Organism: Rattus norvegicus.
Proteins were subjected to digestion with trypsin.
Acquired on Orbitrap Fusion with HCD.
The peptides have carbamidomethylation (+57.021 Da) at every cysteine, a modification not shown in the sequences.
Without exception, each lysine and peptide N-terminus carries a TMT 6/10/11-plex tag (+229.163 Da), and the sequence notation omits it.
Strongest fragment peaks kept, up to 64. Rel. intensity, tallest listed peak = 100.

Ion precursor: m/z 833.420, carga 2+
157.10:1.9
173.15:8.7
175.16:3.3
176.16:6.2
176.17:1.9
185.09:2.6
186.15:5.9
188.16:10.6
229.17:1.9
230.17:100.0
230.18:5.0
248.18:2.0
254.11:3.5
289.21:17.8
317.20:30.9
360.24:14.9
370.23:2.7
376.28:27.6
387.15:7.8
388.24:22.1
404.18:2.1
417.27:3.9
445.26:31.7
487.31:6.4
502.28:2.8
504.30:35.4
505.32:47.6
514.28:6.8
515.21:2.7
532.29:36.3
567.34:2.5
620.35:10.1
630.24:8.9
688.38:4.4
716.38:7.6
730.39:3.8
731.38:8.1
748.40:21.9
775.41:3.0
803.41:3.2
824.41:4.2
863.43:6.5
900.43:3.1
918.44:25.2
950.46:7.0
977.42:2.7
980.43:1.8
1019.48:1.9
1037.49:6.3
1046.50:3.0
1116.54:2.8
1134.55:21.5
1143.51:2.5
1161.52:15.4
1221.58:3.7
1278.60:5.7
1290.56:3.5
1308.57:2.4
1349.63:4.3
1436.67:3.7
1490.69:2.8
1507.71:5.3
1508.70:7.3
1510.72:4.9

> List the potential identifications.
SAGSPSSDQDEK
Est. probability: 99%

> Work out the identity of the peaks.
{"y1+ +K": 376.28, "y2+ +E": 505.32, "y3+ +D": 620.35, "y4+ +Q": 748.40, "y5+ +D": 863.43, "y6+ +S": 950.46, "y7+ +S": 1037.49, "y8+ +P": 1134.55, "y9+ +S": 1221.58, "y10+ +G": 1278.60, "y11+ +A": 1349.63, "b1+ +S": 317.20, "b2+ +A": 388.24, "b3+ +G": 445.26, "b4+ +S": 532.29, "b6+ +PS": 716.38, "b7+ +S": 803.41, "b8+ +D": 918.44, "b9+ +Q": 1046.50, "b10+ +D": 1161.52, "b11+ +E": 1290.56, "y2-H2O+": 487.31, "y4-H2O+": 730.39, "y4-NH3+": 731.38, "y7-H2O+": 1019.48, "y8-H2O+": 1116.54, "b2-H2O+": 370.23, "b4-H2O+": 514.28, "b8-H2O+": 900.43, "b10-H2O+": 1143.51, "a1+": 289.21, "a2+": 360.24, "a3+": 417.27, "a4+": 504.30, "a6+": 688.38, "a7+": 775.41, "parent-H2O++": 824.41, "int. SP-CO": 157.10, "int. SP": 185.09, "int. PSSD": 387.15, "int. PSSDQ": 515.21, "int. PSSDQD": 630.24, "tag ion": 230.17}

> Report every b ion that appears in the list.
b1, b2, b3, b4, b6, b7, b8, b9, b10 and b11.

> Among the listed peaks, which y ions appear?
y1, y2, y3, y4, y5, y6, y7, y8, y9, y10 and y11.

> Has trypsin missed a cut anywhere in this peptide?
Missed cleavages: none.

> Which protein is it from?
Proline-rich coiled-coil 2C (Prrc2c, A0ABK0LXS5), residues 184 to 195 (not unique: other genes encoding it, 1).